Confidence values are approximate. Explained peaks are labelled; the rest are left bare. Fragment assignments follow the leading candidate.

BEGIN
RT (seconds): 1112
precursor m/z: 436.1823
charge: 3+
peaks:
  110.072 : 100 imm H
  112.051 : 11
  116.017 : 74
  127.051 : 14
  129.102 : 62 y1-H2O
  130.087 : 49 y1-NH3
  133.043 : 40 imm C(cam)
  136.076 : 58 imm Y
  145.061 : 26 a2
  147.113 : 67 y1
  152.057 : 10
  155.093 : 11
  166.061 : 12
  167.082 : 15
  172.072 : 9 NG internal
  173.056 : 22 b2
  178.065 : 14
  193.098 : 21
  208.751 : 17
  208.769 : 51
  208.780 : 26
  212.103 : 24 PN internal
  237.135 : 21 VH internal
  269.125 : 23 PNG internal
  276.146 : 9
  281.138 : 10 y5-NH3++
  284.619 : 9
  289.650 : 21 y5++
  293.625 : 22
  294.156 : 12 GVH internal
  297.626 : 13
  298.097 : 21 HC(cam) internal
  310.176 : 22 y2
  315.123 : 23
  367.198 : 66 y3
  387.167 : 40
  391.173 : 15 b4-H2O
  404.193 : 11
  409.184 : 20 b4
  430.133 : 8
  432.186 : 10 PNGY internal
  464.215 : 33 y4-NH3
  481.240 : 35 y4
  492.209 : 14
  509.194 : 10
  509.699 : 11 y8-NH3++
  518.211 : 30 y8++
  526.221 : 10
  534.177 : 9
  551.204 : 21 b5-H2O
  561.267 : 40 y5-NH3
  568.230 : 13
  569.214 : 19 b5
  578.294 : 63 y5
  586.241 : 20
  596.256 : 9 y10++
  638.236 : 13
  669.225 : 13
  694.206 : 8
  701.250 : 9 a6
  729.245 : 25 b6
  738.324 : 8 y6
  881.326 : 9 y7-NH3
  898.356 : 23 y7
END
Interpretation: DGVHC(cam)C(cam)PNGYK
P(correct): 99%
Modified residues: carbamidomethylation on C5 and carbamidomethylation on C6 | Chemical formula: C53H79N17O18S2 | Mass error: +1.6 ppm | Bonds covered: 10 of 10 | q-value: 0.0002 | Neutral mass: 1305.525 Da | Order not fixed by the main ion series: none

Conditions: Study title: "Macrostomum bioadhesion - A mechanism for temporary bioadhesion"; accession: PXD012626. Organism: Macrostomum lignano. Recorded for this sample: strain: DV1; material: tail tissue; extract: deglycosylated. The protein sample was treated with trypsin for digestion. Fragmentation by HCD; spectra measured on Q Exactive.